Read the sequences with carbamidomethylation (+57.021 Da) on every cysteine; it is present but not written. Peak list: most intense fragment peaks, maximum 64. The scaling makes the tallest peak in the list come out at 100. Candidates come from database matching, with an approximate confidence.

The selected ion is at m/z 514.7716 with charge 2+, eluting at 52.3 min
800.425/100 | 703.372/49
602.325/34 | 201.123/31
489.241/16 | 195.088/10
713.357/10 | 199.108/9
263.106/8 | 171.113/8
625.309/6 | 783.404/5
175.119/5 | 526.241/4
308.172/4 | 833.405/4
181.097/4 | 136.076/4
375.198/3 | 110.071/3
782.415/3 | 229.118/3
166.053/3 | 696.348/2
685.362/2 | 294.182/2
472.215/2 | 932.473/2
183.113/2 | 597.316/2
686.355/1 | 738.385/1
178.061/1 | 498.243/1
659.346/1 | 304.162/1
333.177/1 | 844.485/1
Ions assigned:
- 175.12: y1 +R
- 304.16: y2 +E
- 375.20: y3 +A
- 489.24: y4 +N
- 602.33: y5 +L
- 703.37: y6 +T
- 800.43: y7 +P
- 229.12: b2 +DL
- 472.22: y4-NH3
- 685.36: y6-H2O
- 782.42: y7-H2O
- 783.40: y7-NH3
- 201.12: a2
- 171.11: int. PT-CO
- 181.10: int. PT-H2O
- 199.11: int. PT
Candidates, best first:
#1 DLPTLNAER, 99%
Mods: none; Formula: C43H73N13O16; Intensity explained: 79%; Bond coverage: 7 of 8; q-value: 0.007; Order not fixed by the main ion series: D1-L2

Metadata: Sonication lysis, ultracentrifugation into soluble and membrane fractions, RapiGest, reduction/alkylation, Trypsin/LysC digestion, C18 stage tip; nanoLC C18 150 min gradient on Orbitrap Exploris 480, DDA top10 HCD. Protease used: trypsin. Analysis was carried out on Orbitrap Exploris 480.